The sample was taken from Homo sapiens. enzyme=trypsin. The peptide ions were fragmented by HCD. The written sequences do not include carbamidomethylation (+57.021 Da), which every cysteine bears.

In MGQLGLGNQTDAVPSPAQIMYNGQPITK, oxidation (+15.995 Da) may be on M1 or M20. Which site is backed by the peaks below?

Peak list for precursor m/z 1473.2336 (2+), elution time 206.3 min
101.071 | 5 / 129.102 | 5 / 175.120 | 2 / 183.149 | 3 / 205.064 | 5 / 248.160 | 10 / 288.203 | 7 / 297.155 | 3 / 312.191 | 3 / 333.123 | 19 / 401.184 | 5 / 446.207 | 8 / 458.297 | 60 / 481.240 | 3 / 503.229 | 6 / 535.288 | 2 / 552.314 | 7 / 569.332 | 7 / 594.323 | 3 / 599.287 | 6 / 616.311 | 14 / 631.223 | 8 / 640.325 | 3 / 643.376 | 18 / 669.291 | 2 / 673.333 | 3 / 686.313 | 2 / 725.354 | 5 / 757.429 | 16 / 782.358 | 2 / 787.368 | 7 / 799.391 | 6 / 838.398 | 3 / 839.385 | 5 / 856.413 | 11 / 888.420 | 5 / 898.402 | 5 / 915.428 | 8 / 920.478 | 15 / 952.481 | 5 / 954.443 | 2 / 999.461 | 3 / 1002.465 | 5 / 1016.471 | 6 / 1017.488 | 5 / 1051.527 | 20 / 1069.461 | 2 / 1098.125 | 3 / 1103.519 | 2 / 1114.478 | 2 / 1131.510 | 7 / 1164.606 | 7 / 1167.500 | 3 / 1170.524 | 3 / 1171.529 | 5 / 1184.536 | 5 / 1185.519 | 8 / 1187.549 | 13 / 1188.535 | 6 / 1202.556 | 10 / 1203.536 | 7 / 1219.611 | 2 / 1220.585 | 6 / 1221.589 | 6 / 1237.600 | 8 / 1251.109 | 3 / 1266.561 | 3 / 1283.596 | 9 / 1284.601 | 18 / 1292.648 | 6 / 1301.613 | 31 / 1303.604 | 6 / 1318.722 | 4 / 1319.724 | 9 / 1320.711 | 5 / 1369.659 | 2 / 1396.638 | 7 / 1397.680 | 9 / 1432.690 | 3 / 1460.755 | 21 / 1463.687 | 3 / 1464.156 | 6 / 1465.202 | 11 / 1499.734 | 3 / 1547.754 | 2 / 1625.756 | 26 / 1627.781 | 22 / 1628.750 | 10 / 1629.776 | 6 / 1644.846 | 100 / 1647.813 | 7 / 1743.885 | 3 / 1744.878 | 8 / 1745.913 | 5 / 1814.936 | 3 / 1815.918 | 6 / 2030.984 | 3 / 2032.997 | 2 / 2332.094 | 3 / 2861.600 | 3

The site is M1, that is, M[Oxidation]GQLGLGNQTDAVPSPAQIMYNGQPITK. Evidence: b13 at 1301.613, y13 at 1460.755 and y15 at 1644.846. Fits M1. Does not fit M20.

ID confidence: 99%
Fragment assignments:
101.07,immonium Q
129.10,y1-H2O
205.06,b2
248.16,y2
297.16,int. PAQ
312.19,int. PIT
333.12,b3
446.21,b4
458.30,y4
481.24,int. PSPAQ
503.23,b5
552.31,b6-CH4SO
569.33,y5-NH3
594.32,int. PSPAQI
599.29,b6-NH3
616.31,b6
643.38,y6
673.33,b7
757.43,y7
787.37,b8
898.40,b9-NH3
915.43,b9
920.48,y8
952.48,b10-CH4SO
999.46,b10-NH3
1016.47,b10
1051.53,y9
1103.52,a11
1114.48,b11-NH3
1131.51,b11
1164.61,y10
1184.54,b12-H2O
1185.52,b12-NH3
1202.56,b12
1283.60,b13-H2O
1284.60,b13-NH3
1292.65,y11
1301.61,b13
1460.76,y13
1644.85,y15
1743.89,y16
1814.94,y17
2030.98,y19